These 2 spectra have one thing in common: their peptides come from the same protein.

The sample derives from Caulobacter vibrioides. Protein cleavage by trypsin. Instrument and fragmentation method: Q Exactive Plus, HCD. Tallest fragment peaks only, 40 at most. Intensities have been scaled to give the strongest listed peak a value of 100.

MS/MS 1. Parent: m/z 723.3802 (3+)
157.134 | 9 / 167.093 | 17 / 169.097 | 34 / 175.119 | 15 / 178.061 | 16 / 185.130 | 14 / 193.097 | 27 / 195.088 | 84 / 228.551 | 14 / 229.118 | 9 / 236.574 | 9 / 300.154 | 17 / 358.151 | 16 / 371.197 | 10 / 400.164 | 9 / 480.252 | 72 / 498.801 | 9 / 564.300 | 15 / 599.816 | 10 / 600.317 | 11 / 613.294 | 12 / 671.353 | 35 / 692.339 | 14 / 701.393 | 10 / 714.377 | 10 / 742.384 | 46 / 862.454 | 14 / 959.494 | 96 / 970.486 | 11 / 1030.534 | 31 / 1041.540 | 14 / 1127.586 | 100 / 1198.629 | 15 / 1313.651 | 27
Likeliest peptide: GHYSLLAIDAPAPAVKEMER
Estimated confidence: 99%
Explained peaks: 157.134 (int. LA-28); 167.093 (a2); 169.097 (int. AP); 175.119 (y1); 185.130 (int. LA); 195.088 (b2); 229.118 (int. ID); 300.154 (int. AID); 358.151 (b3); 480.252 (y8^2); 564.300 (y10^2); 599.816 (y11^2); 600.317 (y11^2 M+1); 671.353 (b6); 692.339 (y5); 742.384 (b7); 862.454 (y7); 959.494 (y8); 1030.534 (y9); 1041.540 (b10); 1127.586 (y10); 1198.629 (y11); 1313.651 (y12)

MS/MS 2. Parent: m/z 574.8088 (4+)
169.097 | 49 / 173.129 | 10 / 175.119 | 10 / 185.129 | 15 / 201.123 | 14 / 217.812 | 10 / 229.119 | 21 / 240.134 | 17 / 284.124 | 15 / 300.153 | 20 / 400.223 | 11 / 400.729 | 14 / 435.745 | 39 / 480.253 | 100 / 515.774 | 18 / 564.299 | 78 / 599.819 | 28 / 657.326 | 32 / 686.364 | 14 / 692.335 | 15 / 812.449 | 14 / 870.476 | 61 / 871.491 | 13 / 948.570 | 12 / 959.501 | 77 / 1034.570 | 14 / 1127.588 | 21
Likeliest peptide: KGHYSLLAIDAPAPAVKEMER
Estimated confidence: 99%
Explained peaks: 169.097 (b2-17); 173.129 (int. SL-28); 175.119 (y1); 185.129 (int. LA); 201.123 (int. SL); 229.119 (int. ID); 240.134 (int. APA); 284.124 (int. DAP); 300.153 (int. AID); 400.223 (b7^2); 435.745 (b8^2); 480.253 (y8^2); 515.774 (y9^2); 564.299 (y10^2); 599.819 (y11^2); 657.326 (y12^2); 686.364 (b6); 692.335 (y5); 870.476 (b8); 959.501 (y8); 1127.588 (y10)

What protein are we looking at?
Small ribosomal subunit protein bS6 (rpsF, B8GVN6).

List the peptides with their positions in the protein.
KGHYSLLAIDAPAPAVKEMER (57-77), GHYSLLAIDAPAPAVKEMER (58-77).

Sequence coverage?
That is 21 of 126 residues, so 17%.